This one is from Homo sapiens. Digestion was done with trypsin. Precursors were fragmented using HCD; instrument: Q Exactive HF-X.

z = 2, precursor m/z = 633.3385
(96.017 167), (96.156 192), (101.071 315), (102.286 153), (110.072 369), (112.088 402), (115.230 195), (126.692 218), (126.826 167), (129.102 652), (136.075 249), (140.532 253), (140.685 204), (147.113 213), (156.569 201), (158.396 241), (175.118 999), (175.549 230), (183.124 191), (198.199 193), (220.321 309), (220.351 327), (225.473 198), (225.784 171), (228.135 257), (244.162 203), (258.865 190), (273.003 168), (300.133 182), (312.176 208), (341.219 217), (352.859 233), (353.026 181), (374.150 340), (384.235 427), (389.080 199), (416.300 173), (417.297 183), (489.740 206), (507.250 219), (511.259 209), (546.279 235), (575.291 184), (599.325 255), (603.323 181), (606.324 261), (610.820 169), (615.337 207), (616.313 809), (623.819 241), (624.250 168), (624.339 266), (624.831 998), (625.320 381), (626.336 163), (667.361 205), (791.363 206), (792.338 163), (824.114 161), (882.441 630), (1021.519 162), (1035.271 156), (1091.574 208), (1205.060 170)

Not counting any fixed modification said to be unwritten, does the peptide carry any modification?
None.

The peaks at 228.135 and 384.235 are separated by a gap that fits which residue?
Spacing 156.100 -> arginine (R), residue mass 156.101.

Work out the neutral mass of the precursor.
Using (m/z − 1.00728) × 2, the mass is 1264.662 Da.

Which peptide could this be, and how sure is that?
VQRPGESSHLR
Confidence in the match: 0.95

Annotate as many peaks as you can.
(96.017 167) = ?, (96.156 192) = ?, (101.071 315) = imm. Q, (102.286 153) = ?, (110.072 369) = imm. H, (112.088 402) = imm. R-NH3, (115.230 195) = ?, (126.692 218) = ?, (126.826 167) = ?, (129.102 652) = ?, (136.075 249) = ?, (140.532 253) = ?, (140.685 204) = ?, (147.113 213) = ?, (156.569 201) = ?, (158.396 241) = ?, (175.118 999) = y1, (175.549 230) = ?, (183.124 191) = ?, (198.199 193) = ?, (220.321 309) = ?, (220.351 327) = ?, (225.473 198) = ?, (225.784 171) = ?, (228.135 257) = b2, (244.162 203) = ?, (258.865 190) = ?, (273.003 168) = ?, (300.133 182) = ?, (312.176 208) = ?, (341.219 217) = ?, (352.859 233) = ?, (353.026 181) = ?, (374.150 340) = ?, (384.235 427) = b3, (389.080 199) = ?, (416.300 173) = ?, (417.297 183) = ?, (489.740 206) = b9 2+, (507.250 219) = ?, (511.259 209) = y9-NH3 2+, (546.279 235) = b10 2+, (575.291 184) = y10-NH3 2+, (599.325 255) = y5, (603.323 181) = ?, (606.324 261) = ?, (610.820 169) = ?, (615.337 207) = ?, (616.313 809) = ?, (623.819 241) = ?, (624.250 168) = ?, (624.339 266) = precursor-H2O 2+, (624.831 998) = precursor-NH3 2+, (625.320 381) = ?, (626.336 163) = ?, (667.361 205) = ?, (791.363 206) = ?, (792.338 163) = ?, (824.114 161) = ?, (882.441 630) = y8, (1021.519 162) = y9-NH3, (1035.271 156) = ?, (1091.574 208) = ?, (1205.060 170) = ?